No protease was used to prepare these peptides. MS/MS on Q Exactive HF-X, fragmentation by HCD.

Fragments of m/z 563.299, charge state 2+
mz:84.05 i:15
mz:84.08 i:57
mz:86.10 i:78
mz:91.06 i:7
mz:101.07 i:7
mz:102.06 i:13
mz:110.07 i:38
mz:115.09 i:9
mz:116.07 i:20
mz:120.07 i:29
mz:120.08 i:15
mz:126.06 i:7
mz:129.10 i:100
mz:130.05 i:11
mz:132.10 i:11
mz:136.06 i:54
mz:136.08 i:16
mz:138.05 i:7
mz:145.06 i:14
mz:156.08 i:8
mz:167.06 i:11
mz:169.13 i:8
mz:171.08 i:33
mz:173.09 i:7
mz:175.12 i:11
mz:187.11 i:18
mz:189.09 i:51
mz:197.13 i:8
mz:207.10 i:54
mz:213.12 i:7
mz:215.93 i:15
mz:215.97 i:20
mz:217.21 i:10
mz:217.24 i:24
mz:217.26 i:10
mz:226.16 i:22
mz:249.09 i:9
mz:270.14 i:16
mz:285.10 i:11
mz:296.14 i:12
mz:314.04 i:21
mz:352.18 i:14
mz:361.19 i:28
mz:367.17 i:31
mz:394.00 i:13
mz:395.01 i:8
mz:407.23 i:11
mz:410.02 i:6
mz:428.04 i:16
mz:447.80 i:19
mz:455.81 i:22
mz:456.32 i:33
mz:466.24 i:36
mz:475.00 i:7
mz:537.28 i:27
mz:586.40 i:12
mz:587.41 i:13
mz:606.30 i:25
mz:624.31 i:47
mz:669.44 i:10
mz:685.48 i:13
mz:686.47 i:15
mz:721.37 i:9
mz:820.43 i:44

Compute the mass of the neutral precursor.
The calculation (m/z − 1.00728) × 2 returns 1124.583 Da.

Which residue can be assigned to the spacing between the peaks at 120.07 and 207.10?
A gap of 87.03 fits serine (S), residue mass 87.03.

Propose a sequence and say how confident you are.
- SAHAVASPVVST (confidence 0.99)

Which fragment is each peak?
120.07 y1+, 207.10 y2+, 296.14 b3+, 367.17 b4+, 466.24 b5+, 537.28 b6+, 624.31 b7+, 721.37 b8+, 361.19 b8++, 820.43 b9+, 102.06 y1-H2O+, 189.09 y2-H2O+, 606.30 b7-H2O+, 352.18 b8-H2O++, 110.07 immonium H